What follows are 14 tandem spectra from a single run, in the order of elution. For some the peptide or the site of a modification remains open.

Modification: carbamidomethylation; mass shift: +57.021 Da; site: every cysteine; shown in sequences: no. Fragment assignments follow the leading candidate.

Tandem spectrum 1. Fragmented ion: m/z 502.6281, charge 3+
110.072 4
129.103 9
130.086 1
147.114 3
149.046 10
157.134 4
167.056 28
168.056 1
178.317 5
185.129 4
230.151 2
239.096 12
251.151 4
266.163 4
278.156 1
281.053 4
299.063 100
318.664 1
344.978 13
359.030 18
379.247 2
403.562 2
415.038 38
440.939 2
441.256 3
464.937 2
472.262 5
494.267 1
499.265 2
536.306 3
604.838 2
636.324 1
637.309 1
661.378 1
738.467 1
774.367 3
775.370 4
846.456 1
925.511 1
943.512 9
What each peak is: 147.11 (y1 +K) | 499.27 (y4 +HQS) | 636.32 (y5 +H) | 318.66 (y5++) | 846.46 (y7 +PL) | 943.51 (y8 +P) | 472.26 (y8++) | 536.31 (y9++ +K) | 604.84 (y10++ +H) | 403.56 (y10+++) | 661.38 (y11++ +L) | 441.26 (y11+++) | 464.94 (y12+++ +A) | 185.13 (b2 +LA) | 379.25 (b7++) | 129.10 (y1-H2O) | 130.09 (y1-NH3) | 925.51 (y8-H2O) | 157.13 (a2) | 110.07 (immonium H)
Matches:
#1 LALHKPPLHHQSK | fairly high, 90%
Monoisotopic mass: 1504.8627 Da | Precursor mass error: -0.1 ppm | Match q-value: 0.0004 | Neutral mass: 1504.862 Da | Order not fixed by the main ion series: H10-S12

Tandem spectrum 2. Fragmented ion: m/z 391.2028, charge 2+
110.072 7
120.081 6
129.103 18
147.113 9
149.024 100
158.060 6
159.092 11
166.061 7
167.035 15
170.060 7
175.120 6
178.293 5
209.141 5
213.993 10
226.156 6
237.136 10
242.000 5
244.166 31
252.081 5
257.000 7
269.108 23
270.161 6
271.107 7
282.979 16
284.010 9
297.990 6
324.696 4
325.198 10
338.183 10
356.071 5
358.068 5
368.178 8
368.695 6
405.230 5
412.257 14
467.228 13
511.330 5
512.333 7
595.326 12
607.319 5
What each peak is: none
Matches: unidentified
Neutral mass: 780.391 Da

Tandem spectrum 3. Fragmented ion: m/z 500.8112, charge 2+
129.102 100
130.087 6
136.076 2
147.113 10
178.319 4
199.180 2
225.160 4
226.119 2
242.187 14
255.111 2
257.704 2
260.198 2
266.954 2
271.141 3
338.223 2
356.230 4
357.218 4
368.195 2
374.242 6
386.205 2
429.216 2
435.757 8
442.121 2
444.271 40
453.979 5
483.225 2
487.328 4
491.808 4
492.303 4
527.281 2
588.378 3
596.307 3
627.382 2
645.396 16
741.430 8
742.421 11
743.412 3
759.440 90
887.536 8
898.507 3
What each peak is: 147.11 (y1 +K) | 260.20 (y2 +I) | 374.24 (y3 +N) | 487.33 (y4 +L) | 588.38 (y5 +T) | 645.40 (y6 +G) | 759.44 (y7 +N) | 887.54 (y8 +K) | 444.27 (y8++) | 242.19 (b2 +IK) | 356.23 (b3 +N) | 627.38 (b6 +GTL) | 741.43 (b7 +N) | 129.10 (y1-H2O) | 130.09 (y1-NH3) | 357.22 (y3-NH3) | 742.42 (y7-NH3) | 435.76 (y8-NH3++) | 225.16 (b2-NH3) | 338.22 (b3-H2O) | 491.81 (precursor-H2O++) | 492.30 (precursor-NH3++) | 386.21 (NGTL internal)
Matches:
#1 IKNGTLNIK | high, 99%
Monoisotopic mass: 999.6077 Da | Precursor mass error: +0.2 ppm | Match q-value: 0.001 | Neutral mass: 999.608 Da | Order not fixed by the main ion series: none

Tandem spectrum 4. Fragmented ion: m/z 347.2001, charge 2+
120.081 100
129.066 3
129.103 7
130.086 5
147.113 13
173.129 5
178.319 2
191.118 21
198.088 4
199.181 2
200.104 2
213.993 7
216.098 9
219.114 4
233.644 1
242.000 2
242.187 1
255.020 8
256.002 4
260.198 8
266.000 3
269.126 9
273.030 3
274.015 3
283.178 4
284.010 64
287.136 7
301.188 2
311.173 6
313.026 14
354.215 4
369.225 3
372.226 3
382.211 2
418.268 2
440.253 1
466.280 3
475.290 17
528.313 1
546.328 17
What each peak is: 147.11 (y1 +K) | 260.20 (y2 +I) | 418.27 (y4 +AS) | 475.29 (y5 +G) | 546.33 (y6 +A) | 219.11 (b2 +FA) | 129.10 (y1-H2O) | 130.09 (y1-NH3) | 242.19 (y2-H2O) | 528.31 (y6-H2O) | 191.12 (a2) | 129.07 (AG internal) | 198.09 (GAS-H2O internal) | 200.10 (AGA internal) | 216.10 (GAS internal) | 287.14 (AGAS internal) | 120.08 (immonium F)
Matches:
#1 FAGASIK | fairly high, 85%
Monoisotopic mass: 692.3857 Da | Precursor mass error: -0.1 ppm | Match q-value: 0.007 | Neutral mass: 692.386 Da | Order not fixed by the main ion series: A4-S5

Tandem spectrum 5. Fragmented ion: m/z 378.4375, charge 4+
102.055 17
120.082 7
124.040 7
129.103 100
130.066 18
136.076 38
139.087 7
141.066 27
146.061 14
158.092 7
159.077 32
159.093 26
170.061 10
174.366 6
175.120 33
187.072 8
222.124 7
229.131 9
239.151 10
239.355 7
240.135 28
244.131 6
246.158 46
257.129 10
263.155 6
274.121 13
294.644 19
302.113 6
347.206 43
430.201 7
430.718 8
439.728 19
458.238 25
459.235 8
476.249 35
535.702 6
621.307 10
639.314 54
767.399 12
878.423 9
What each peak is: 175.12 (y1 +R) | 246.16 (y2 +A) | 347.21 (y3 +T) | 476.25 (y4 +E) | 639.31 (y5 +Y) | 187.07 (b2 +GE) | 158.09 (y1-NH3) | 229.13 (y2-NH3) | 458.24 (y4-H2O) | 621.31 (y5-H2O) | 439.73 (y7-NH3++) | 159.08 (a2) | 244.13 (KD internal) | 274.12 (DW-CO internal) | 302.11 (DW internal) | 102.06 (immonium E) | 136.08 (immonium Y) | 159.09 (immonium W)
Matches:
#1 GEKDWQKYETAR | high, 99%
Monoisotopic mass: 1509.7212 Da | Precursor mass error: -0.2 ppm | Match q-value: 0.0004 | Neutral mass: 1509.721 Da | Order not fixed by the main ion series: G1-E2, K3-K7

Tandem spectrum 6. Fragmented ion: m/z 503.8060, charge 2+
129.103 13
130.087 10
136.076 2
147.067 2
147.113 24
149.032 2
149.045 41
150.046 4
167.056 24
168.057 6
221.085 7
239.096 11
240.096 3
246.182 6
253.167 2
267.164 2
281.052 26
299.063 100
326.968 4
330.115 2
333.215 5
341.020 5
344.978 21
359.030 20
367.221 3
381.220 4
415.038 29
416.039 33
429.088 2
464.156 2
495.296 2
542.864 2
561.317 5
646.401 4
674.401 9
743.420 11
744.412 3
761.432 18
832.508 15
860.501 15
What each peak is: 147.11 (y1 +K) | 246.18 (y2 +V) | 333.22 (y3 +S) | 561.32 (b4) | 674.40 (b5 +I) | 761.43 (b6 +S) | 381.22 (b6++) | 860.50 (b7 +V) | 129.10 (y1-H2O) | 130.09 (y1-NH3) | 253.17 (b2-NH3) | 743.42 (b6-H2O) | 744.41 (b6-NH3) | 646.40 (a5) | 832.51 (a7) | 495.30 (precursor-NH3++) | 136.08 (immonium Y)
Matches:
#1 LRQYISVK | medium, 80%
Neutral mass: 1005.597 Da

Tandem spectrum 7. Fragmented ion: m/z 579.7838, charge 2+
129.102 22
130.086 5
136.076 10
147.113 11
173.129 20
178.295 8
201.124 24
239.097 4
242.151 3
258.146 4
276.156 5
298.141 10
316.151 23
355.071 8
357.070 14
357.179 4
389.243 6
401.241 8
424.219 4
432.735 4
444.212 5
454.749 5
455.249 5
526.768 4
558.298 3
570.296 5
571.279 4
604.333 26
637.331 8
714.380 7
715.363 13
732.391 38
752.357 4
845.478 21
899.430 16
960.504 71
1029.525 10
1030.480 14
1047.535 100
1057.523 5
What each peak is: 147.11 (y1 +K) | 424.22 (y3 +NY) | 637.33 (y5 +VN) | 752.36 (y6 +D) | 899.43 (y7 +F) | 1030.48 (y8 +M) | 129.10 (y1-H2O) | 130.09 (y1-NH3) | 571.28 (precursor-NH3++) | 136.08 (immonium Y)
Matches:
#1 KMFDVNNYK | fairly high, 90%
Monoisotopic mass: 1157.5539 Da | Precursor mass error: -0.8 ppm | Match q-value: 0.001 | Neutral mass: 1157.553 Da | Order not fixed by the main ion series: V5-N6, N7-Y8

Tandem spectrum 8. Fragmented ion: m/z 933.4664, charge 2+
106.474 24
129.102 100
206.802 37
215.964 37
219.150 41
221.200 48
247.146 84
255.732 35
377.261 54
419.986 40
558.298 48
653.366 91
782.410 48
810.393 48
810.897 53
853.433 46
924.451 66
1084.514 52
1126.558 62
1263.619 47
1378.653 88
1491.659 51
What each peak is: 653.37 (y6) | 782.41 (y7 +E) | 853.43 (y8 +A) | 1126.56 (y10 +CL) | 1263.62 (y11 +H) | 1378.65 (y12 +D) | 810.39 (y14++ +LQ) | 247.15 (b2 +VF) | 1084.51 (b9) | 129.10 (y1-H2O) | 219.15 (a2) | 924.45 (precursor-H2O++) | 810.90 (y14++ iso1)
Matches:
#1 VFLQDHCLAEGYGTKK | fairly high, 90%
Monoisotopic mass: 1864.9142 Da | Precursor mass error: +2.2 ppm | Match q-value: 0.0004 | Neutral mass: 1864.918 Da | Order not fixed by the main ion series: V1-F2, L3-Q4, C7-L8, G11-K16

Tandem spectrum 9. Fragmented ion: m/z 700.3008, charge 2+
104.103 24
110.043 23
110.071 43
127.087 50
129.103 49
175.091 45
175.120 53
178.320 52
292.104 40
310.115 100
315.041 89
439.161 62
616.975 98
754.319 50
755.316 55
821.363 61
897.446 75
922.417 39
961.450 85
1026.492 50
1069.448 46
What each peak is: 175.12 (y1 +R) | 961.45 (y7) | 310.12 (b3 +GDH) | 439.16 (b4 +E) | 897.45 (y7-CH4SO) | 1026.49 (y8-CH4SO) | 292.10 (b3-H2O) | 110.07 (immonium H)
Matches:
#1 GDHEFTDYM(ox)IR | fairly high, 90%
Monoisotopic mass: 1398.5874 Da | Precursor mass error: -0.3 ppm | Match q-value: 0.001 | Neutral mass: 1398.587 Da | Order not fixed by the main ion series: G1-H3, F5-I10

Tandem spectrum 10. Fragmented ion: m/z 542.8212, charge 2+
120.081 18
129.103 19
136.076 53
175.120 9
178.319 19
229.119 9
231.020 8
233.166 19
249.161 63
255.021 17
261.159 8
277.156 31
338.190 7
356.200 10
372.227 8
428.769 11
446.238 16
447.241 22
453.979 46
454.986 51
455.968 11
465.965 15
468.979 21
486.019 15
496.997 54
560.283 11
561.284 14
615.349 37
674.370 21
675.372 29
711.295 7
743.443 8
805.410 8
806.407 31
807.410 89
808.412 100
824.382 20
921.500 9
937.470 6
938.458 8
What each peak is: 175.12 (y1 +R) | 615.35 (y5) | 743.44 (y6 +K) | 372.23 (y6++) | 428.77 (y7++ +L) | 229.12 (b2 +LD)
Matches:
#1 LDLKTELPR | fairly high, 90%
Monoisotopic mass: 1083.6288 Da | Precursor mass error: -0.9 ppm | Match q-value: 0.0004 | Neutral mass: 1083.628 Da | Order not fixed by the main ion series: L1-D2, T5-P8

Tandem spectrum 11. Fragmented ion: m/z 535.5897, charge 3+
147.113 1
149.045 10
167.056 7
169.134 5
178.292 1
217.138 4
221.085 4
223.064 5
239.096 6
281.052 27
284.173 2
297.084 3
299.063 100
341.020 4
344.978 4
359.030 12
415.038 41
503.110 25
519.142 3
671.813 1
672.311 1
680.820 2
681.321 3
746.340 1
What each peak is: 147.11 (y1 +K) | 284.17 (y2 +H) | 680.82 (y11++) | 746.34 (y12++ +M) | 671.81 (y11-H2O++) | 672.31 (y11-NH3++) | 217.14 (a2) | 681.32 (y11++ iso1)
Matches:
#1 LMDFTYHANIDHK | fairly high, 90%
Monoisotopic mass: 1603.7453 Da | Precursor mass error: +1.2 ppm | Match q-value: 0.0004 | Neutral mass: 1603.747 Da | Order not fixed by the main ion series: D3-D11

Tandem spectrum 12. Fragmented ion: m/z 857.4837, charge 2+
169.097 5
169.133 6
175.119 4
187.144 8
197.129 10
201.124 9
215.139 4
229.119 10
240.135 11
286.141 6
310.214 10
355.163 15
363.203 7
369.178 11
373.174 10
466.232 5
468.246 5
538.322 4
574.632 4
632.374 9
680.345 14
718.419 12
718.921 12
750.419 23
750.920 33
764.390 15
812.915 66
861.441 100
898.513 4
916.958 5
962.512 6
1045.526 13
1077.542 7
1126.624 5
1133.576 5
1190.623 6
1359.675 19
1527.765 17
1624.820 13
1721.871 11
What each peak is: 175.12 (y1 +R) | 962.51 (y9) | 1077.54 (y10 +D) | 1190.62 (y11 +L) | 750.42 (y14++ +PVI) | 215.14 (b2 +TI) | 898.51 (y9-CH4SO) | 1126.62 (y11-CH4SO) | 718.42 (y14-CH4SO++) | 197.13 (b2-H2O) | 187.14 (a2) | 718.92 (y14-CH4SO++ iso1) | 750.92 (y14++ iso1)
Matches:
#1 TIPVILDGKDVVAM(ox)AR | fairly high, 90%
Monoisotopic mass: 1712.9495 Da | Precursor mass error: +2.0 ppm | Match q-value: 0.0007 | Neutral mass: 1712.953 Da | Order not fixed by the main ion series: T1-I2, P3-I5, G8-A15

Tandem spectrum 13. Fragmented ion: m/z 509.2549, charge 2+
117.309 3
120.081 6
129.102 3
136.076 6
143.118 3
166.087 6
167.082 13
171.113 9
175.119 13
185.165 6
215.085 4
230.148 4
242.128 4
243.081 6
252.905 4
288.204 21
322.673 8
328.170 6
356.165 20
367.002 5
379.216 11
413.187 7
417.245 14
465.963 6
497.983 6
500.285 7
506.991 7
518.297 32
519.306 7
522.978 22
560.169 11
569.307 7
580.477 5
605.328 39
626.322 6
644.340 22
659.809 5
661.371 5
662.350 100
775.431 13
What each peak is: 175.12 (y1 +R) | 288.20 (y2 +L) | 417.25 (y3 +E) | 518.30 (y4 +T) | 605.33 (y5 +S) | 662.35 (y6 +G) | 775.43 (y7 +L) | 243.08 (b2 +(pyro)-QM) | 356.17 (b3 +L) | 413.19 (b4 +G) | 500.29 (y4-H2O) | 644.34 (y6-H2O) | 322.67 (y6-H2O++) | 379.22 (y7-H2O++) | 215.09 (a2) | 328.17 (a3) | 143.12 (LG-CO internal) | 171.11 (LG internal)
Matches:
#1 (pyro)-QMLGSTELR | high, 99%
Monoisotopic mass: 1016.4961 Da | Precursor mass error: -0.8 ppm | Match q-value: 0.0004 | Neutral mass: 1016.495 Da | Order not fixed by the main ion series: Q1-M2

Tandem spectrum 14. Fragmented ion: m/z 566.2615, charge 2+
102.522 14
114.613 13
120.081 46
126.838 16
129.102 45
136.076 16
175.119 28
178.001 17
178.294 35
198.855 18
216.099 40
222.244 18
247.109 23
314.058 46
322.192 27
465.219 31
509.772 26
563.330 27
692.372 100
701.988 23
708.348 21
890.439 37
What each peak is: none
Matches: unknown
Neutral mass: 1130.508 Da

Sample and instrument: The sample was prepared from Homo sapiens. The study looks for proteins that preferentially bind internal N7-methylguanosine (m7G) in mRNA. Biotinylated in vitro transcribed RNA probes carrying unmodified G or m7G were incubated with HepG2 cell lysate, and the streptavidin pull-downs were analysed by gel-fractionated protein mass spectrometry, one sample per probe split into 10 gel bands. Sample conditions: strain: HepG2; material: cell lysate; extract: biotinylated RNA probe streptavidin pull-down; fraction: gel band 03. Digestion enzyme: trypsin. Tandem mass spectra were obtained on Orbitrap Fusion Lumos.